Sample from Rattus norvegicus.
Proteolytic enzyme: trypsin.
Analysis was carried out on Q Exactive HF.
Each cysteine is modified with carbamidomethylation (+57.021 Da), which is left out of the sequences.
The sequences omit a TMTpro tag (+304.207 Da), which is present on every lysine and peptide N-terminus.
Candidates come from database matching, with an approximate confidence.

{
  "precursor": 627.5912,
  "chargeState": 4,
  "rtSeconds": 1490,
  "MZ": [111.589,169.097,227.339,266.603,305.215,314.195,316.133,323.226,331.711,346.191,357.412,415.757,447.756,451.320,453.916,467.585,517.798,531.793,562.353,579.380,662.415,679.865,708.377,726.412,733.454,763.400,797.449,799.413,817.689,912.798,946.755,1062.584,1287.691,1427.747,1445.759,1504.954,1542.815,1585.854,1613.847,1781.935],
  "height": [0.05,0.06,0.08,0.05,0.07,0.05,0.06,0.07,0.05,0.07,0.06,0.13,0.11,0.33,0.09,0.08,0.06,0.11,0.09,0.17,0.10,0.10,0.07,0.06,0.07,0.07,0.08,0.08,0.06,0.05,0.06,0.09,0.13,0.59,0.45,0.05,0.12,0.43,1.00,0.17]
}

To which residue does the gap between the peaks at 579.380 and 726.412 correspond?
The step is 147.032; methionine (M) with oxidation has residue mass 147.035 and matches it.

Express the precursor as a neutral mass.
Neutral mass = 4 × (m/z − 1.00728) = 2506.336 Da.

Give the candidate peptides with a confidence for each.
1. HETRPHPQASPAPAM(ox)QK, near certain, 99%

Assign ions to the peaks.
y1 +K at 451.32 | y2 +Q at 579.38 | y3 +M(ox) at 726.41 | y4 +A at 797.45 | y5(2+) +P at 447.76 | b6 at 1062.58 | b6(2+) at 531.79 | b8 +PQ at 1287.69 | b9(2+) +A at 679.87 | b10 +S at 1445.76 | b11 +P at 1542.82 | b12 +A at 1613.85 | b14 +PA at 1781.94 | y2-NH3 at 562.35 | y3-CH4SO at 662.42 | y4-CH4SO at 733.45 | y5-CH4SO(2+) at 415.76 | b10-H2O at 1427.75 | b11-NH3(2+) at 763.40 | a12 at 1585.85 | internal PA at 169.10 | internal PAM(ox) at 316.13 | whole tag at 305.22

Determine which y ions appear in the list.
y1, y2, y3, y4 and y5.

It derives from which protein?
Protein bassoon (Bsn, O88778), residues 3672 to 3688.